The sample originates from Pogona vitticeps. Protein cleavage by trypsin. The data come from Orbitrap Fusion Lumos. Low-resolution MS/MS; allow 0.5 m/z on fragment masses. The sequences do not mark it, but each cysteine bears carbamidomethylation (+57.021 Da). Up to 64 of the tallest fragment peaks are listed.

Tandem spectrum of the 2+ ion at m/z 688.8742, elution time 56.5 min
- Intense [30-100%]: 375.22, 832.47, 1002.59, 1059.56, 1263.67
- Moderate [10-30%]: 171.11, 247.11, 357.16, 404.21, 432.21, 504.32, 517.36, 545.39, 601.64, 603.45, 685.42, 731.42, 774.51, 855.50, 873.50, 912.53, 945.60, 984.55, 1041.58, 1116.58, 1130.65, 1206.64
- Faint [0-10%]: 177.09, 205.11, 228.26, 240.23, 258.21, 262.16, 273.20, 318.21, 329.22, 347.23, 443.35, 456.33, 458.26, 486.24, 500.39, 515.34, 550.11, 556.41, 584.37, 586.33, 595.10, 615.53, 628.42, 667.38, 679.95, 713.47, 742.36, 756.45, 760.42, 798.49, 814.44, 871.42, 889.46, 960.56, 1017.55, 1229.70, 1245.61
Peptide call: IGFGGLTQVEKVE (99%)
Mods: none
Monoisotopic mass: 1375.7347 Da
Share of listed intensity explained: 74%
Bonds covered: 11 of 12
Measured neutral mass: 1375.734 Da
Termini: one end was not made by the enzyme
Assigned peaks: 171.11 -> b2, 247.11 -> y2, 318.21 -> b3, 347.23 -> a4, 357.16 -> b4-H2O or y3-H2O, 375.22 -> y3 or b4, 404.21 -> a5, 432.21 -> b5, 486.24 -> y4-H2O, 504.32 -> y4, 517.36 -> a6, 545.39 -> b6, 586.33 -> y5-NH3, 603.45 -> y5, 628.42 -> b7-H2O, 679.95 -> parent-H2O++, 713.47 -> y6-H2O, 731.42 -> y6, 756.45 -> b8-H2O, 774.51 -> b8, 814.44 -> y7-H2O, 832.47 -> y7, 855.50 -> b9-H2O, 873.50 -> b9, 945.60 -> y8, 984.55 -> b10-H2O or y9-H2O, 1002.59 -> y9, 1041.58 -> y10-H2O, 1059.56 -> y10, 1130.65 -> b11, 1206.64 -> y11, 1229.70 -> b12, 1245.61 -> y12-H2O, 1263.67 -> y12